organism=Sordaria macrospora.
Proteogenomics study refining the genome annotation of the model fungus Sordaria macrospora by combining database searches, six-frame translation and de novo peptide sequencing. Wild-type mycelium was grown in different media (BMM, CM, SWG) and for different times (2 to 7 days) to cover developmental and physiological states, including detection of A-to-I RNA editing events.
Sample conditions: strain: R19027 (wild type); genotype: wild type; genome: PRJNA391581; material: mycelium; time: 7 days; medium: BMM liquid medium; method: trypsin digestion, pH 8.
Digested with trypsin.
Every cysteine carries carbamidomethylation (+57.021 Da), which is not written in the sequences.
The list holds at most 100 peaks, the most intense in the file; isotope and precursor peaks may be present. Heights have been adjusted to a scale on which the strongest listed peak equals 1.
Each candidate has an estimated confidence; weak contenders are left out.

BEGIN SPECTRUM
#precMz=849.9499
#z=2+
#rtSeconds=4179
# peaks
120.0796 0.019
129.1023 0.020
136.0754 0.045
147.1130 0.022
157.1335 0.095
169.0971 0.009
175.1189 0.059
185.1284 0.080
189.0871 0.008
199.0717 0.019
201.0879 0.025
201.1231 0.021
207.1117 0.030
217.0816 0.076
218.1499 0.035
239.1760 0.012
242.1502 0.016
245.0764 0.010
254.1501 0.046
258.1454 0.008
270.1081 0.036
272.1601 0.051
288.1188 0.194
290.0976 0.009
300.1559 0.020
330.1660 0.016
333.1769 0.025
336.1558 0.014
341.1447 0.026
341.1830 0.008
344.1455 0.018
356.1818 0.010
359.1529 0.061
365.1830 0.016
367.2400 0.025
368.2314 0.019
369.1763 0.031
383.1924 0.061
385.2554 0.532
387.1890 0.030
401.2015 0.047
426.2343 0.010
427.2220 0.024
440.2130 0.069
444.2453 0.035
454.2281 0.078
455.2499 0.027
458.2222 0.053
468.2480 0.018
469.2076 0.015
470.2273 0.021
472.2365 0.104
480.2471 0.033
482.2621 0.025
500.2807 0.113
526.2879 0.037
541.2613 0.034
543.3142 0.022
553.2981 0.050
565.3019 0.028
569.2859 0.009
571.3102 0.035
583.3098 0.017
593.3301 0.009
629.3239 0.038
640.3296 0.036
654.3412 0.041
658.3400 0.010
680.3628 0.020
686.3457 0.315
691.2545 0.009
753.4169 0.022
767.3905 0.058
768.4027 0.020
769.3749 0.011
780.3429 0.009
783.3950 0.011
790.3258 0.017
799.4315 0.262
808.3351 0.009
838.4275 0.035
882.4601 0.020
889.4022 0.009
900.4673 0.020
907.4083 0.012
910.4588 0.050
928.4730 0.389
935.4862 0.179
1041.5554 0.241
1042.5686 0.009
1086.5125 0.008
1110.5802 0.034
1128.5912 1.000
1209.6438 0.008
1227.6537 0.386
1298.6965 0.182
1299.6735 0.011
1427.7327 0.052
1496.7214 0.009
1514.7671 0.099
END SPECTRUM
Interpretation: ALSEAVSLEIGEDPLR
Chance of being right: 99%
Mass error: +1.0 ppm; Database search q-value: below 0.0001; Protein: Nucleoporin-interacting protein NIC96 (SMACR_02409, A0A8S8ZKL7); Position in protein: 957-972; Order not fixed by the main ion series: A1-L2, P14-L15
Matched peaks:
mz,ion
175.12,y1
385.26,y3
500.28,y4
629.32,y5
686.35,y6
799.43,y7
928.47,y8
1041.56,y9
1128.59,y10
1227.65,y11
1298.70,y12
1427.73,y13
1514.77,y14
185.13,b2
272.16,b3
401.20,b4
472.24,b5
571.31,b6
658.34,b7
900.47,b9
368.23,y3-17
910.46,y8-18
1110.58,y10-18
1209.64,y11-18
254.15,b3-18
383.19,b4-18
454.23,b5-18
553.30,b6-18
640.33,b7-18
753.42,b8-18
882.46,b9-18
157.13,a2
444.25,a5
543.31,a6
189.09,internal-SE-28
199.07,internal-SE-18
201.09,internal-EA
201.12,internal-LS
217.08,internal-SE
245.08,internal-ED
258.15,internal-AVS
270.11,internal-SEA-18
288.12,internal-SEA
300.16,internal-EAV
330.17,internal-LSE
387.19,internal-SEAV